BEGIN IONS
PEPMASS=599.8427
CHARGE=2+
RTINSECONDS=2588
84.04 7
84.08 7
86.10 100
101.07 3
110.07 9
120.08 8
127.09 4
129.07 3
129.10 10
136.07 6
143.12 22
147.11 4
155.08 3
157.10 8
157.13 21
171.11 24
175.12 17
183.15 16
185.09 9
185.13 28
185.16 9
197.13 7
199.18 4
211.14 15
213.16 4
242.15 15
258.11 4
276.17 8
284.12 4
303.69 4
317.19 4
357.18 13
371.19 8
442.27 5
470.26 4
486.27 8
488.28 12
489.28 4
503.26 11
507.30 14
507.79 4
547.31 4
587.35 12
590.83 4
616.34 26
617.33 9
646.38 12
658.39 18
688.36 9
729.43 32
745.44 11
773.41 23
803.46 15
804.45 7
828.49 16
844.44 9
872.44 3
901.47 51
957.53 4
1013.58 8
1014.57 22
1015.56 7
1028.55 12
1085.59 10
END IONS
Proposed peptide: LALGADAVEAIR
Confidence in the match: near certain, 99%
Modifications: none
Molecular formula: C52H91N15O17
Theoretical neutral mass: 1197.6717 Da
Matched intensity: 45%
Cleavages seen: 9 of 11
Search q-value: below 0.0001
Precursor neutral mass: 1197.671 Da
Order taken from the database: E9-I11
Fragment matches: 175.12 y1+, 488.28 y4+, 587.35 y5+, 658.39 y6+, 773.41 y7+, 844.44 y8+, 901.47 y9+, 1014.57 y10+, 507.79 y10++, 1085.59 y11+, 185.13 b2+, 157.13 a2+, 590.83 parent-H2O++, 101.07 internal-GA-CO, 129.07 internal-GA, 258.11 internal-ADA, 357.18 internal-LGAD, 84.04 immonium E-H2O, 86.10 immonium L/I
Likely interfering peptide: LGAEVILADAAR, 2+, precursor 599.84. Ions: 171.11 b2+, 242.15 b3+, 317.19 y3+, 371.19 b4+, 470.26 b5+, 503.26 y5+, 616.34 y6+, 729.43 y7+, 828.49 y8+, 957.53 y9+

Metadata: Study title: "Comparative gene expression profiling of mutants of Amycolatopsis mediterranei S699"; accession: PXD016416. The sample originates from Amycolatopsis mediterranei S699. Sample conditions: material: cells. Peptides were produced with trypsin as the protease. MS used: Q Exactive.